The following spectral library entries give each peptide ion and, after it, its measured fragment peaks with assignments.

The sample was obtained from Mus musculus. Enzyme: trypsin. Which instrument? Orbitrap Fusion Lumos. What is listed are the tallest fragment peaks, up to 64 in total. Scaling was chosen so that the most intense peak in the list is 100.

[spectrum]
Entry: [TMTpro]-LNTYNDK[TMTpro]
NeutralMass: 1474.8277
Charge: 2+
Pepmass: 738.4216
Peak m/z  intensity %  annotation
136.075  4  Y immonium
173.149  4
179.169  9
216.097  4  int NT
230.169  54
232.176  10
233.179  29
248.193  6
304.230  6
305.214  63  whole tag
388.287  24
390.303  35  a1
418.298  73  b1
435.326  4
451.319  94  y1
504.347  5  a2
521.338  4
532.340  43  b2
547.370  6
549.333  5
566.346  29  y2
589.359  4
605.393  11  a3
606.350  5
615.378  7  b3-H2O
633.388  37  b3
663.362  4  y3-NH3
680.389  46  y3
721.383  11
729.413  7  parent-H2O++
751.425  3
754.339  3
768.455  12  a4
778.439  6  b4-H2O
788.378  4
796.451  26  b4
813.474  5
843.452  32  y4
865.385  5
882.494  4  a5
883.398  4
898.406  5
903.422  3
910.492  21  b5
944.498  26  y5
1008.496  7  b6-NH3
1025.520  59  b6
1041.517  10  y6-NH3
1043.529  16
1058.542  45  y6
1084.530  4
1090.542  5
1155.582  4
1171.625  19
1227.641  4
1243.658  9
1246.672  19
1280.652  5
1285.676  6
1290.688  4
1297.677  18
1314.695  47
1315.695  100
1458.812  27
Probability: 99%

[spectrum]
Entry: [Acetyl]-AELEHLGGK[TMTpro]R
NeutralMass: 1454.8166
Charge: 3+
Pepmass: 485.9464
Peak m/z  intensity %  annotation
110.071  35  H immonium
114.054  49  b1
120.081  8
158.092  8  y1-NH3
175.119  35  y1
197.128  7
215.139  17  int EL-CO
223.155  8
230.152  12
230.170  11
243.097  44  b2
243.133  9  int EL
245.096  12
249.098  12  int EH-H2O
267.107  12  int EH
305.214  16  whole tag
307.230  9
309.234  7
316.133  7
316.676  14
323.223  7
348.211  11
352.721  9  y4-NH3++
355.217  10
356.181  12  b3
371.214  11
380.194  15  int LEH
386.105  32
405.583  10
414.280  7
442.267  11
451.319  18
456.807  6
471.824  20
477.792  9  y6-NH3++
491.225  13
566.346  10
597.368  8
598.856  8  y8-NH3++
607.370  26  y8++
650.838  10
654.380  10
663.882  10
671.892  11  y9++
679.427  8
721.463  42  y4
811.389  21
811.469  8
814.486  17
815.399  20
816.493  16
834.547  38  y5
940.510  9
944.527  11
971.607  100  y6
1052.594  7
1054.608  11
1057.599  9
1082.636  22  y7-H2O
1100.649  69  y7
1156.555  7
1214.736  72
1325.769  22
1343.777  49
Probability: 99%

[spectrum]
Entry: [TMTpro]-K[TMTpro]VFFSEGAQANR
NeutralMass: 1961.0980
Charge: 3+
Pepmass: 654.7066
Peak m/z  intensity %  annotation
110.071  7
120.080  3  F immonium
175.118  16  y1
230.170  21
233.180  8
250.138  4
272.135  3  y2-NH3
305.214  18  whole tag
318.209  7
321.209  46
322.241  3
336.220  14
388.288  7
390.303  6
404.798  3
444.302  3
451.320  20
475.320  3
538.352  4
546.357  13
562.355  3
577.381  3
579.379  8
616.316  16  y6
637.400  10
650.416  12
659.441  8
709.521  3  a1
730.480  8
737.516  10  b1
739.268  3
745.361  3  y7
763.501  6
832.390  8  y8
835.589  13
858.537  6
874.537  3
891.560  6
900.989  3
979.460  10  y9
983.653  7  b3
1004.643  4
1079.682  3
1126.528  10  y10
1147.713  8
1148.714  18
1217.758  3  b5
1225.598  9  y11
1291.829  5
1308.850  100
1403.817  6  b7
1474.858  3  b8
1576.824  3
1603.919  3
1631.841  4
1633.860  3
1639.830  4
1640.836  11
1673.841  3
1733.944  7
1784.949  3
1788.962  3
1801.971  19
1946.086  4
Probability: 99%

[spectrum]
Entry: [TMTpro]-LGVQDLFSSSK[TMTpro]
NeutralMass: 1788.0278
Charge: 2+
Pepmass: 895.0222
Peak m/z  intensity %  annotation
112.465  6
117.076  8
123.390  7
147.350  7
148.055  10
161.472  9
223.127  10
224.916  9
229.657  10
230.170  37
232.176  12
233.180  25
261.447  11
266.834  11
267.151  11
305.214  39  whole tag
358.695  11
390.304  34  a1
418.299  63  b1
451.321  29  y1
475.320  41  b2
538.352  39  y2
546.394  32  a3
574.388  42  b3
625.383  27  y3
641.407  13
702.446  30  b4
712.417  53  y4
817.473  100  b5
859.484  34  y5
930.557  32  b6
972.564  41  y6
1050.990  13
1077.624  35  b7
1087.597  25  y7
1215.649  20  y8
1245.795  13
1358.261  14
1371.736  25  y10
1484.843  15
1560.885  13
1627.892  34
Probability: 99%